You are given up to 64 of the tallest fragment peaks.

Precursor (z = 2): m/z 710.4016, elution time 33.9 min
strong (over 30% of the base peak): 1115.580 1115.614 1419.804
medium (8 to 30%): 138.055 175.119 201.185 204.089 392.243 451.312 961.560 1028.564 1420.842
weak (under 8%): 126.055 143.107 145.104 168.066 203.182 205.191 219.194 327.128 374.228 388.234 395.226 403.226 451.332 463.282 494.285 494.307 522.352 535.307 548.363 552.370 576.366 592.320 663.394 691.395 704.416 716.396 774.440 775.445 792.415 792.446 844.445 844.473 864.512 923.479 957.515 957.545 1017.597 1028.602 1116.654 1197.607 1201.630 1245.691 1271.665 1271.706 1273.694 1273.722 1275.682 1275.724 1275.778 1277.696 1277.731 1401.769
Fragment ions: y1 +R at 175.119; y3 +LD at 403.226; y6 +ALE at 716.396; y7 +Q at 844.445; y8 +L at 957.545; y9 +A at 1028.564; b1 +[+304.2054]-S at 392.243; b2 +A at 463.282; b3 +L at 576.366; b4 +Q at 704.416; b7 +ALE at 1017.597; b9 +LD at 1245.691; a3 at 548.363; p at 1419.804
Possible identities:
#1 [+304.2054]-SALQALELDR: almost certain, 99%
Modifications: an iTRAQ 8-plex tag on the N-terminus; Chemical formula: C54[13C]7H106N17[15N]O20; Calculated mass: 1418.8036 Da; Mass error: -10.5 ppm; Intensity explained: 35%; Bond coverage: 6 of 9; Protein match: RRM domain-containing protein (SART3, A0ABI8A6E9); Protein positions: 854-863; Taxon: Felis catus; Neutral mass: 1418.789 Da; Residues the ladder does not order: A5-E7, L8-D9

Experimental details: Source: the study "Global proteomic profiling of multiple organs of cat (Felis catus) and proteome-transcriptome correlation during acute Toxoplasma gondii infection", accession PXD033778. The sample analysed here came from Felis catus. Experimental condition: time: 7 days post-infection. The enzyme used for digestion was trypsin. Instrument: TripleTOF 5600.